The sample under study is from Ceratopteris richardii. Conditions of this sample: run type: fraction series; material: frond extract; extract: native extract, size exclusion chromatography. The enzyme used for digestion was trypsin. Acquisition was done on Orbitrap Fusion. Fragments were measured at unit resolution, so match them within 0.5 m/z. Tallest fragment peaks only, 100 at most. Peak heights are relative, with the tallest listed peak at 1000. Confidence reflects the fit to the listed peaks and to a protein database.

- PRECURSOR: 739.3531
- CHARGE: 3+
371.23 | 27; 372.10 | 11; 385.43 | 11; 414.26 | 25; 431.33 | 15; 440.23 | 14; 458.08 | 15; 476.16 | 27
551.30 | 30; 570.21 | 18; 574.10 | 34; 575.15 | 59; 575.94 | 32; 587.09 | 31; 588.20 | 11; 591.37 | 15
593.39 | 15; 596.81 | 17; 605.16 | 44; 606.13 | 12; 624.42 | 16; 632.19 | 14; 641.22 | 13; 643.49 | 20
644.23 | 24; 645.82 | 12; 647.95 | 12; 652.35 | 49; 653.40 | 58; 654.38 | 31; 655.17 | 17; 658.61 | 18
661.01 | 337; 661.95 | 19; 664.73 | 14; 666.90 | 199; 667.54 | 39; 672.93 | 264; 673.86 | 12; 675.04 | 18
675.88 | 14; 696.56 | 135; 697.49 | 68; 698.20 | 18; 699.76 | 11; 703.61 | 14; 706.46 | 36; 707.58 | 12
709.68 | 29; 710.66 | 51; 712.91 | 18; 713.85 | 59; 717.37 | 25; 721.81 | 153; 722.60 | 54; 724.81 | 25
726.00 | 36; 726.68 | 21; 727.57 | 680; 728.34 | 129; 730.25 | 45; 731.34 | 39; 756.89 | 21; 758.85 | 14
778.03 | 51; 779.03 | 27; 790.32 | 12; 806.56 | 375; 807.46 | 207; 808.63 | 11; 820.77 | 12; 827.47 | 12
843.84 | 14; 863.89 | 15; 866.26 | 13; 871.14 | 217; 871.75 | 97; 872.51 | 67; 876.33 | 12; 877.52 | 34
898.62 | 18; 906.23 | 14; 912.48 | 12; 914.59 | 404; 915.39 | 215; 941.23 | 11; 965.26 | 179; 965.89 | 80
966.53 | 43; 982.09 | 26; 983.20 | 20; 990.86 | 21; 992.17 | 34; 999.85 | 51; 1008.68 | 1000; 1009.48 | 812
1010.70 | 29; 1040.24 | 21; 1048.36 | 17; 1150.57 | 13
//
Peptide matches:
1. SLSTSEGYSGYGAEQGEKPLR - 0.99
Formula: C94H146N26O36
Precursor error: -0.8 ppm
Share of listed intensity explained: 39%
Cleavages seen: 6 of 20
Precursor neutral mass: 2215.037 Da
Fragment annotation:
y13 2+: 696.56
y14 2+: 778.03
y15 2+: 806.56
y16 2+: 871.14
y17 2+: 914.59
y19 2+: 1008.68
y19 3+: 672.93
b6: 605.16
y19-H2O 3+: 666.90
b4-H2O: 371.23
y18 2+ or b19 2+: 965.26
b6 M+1: 606.13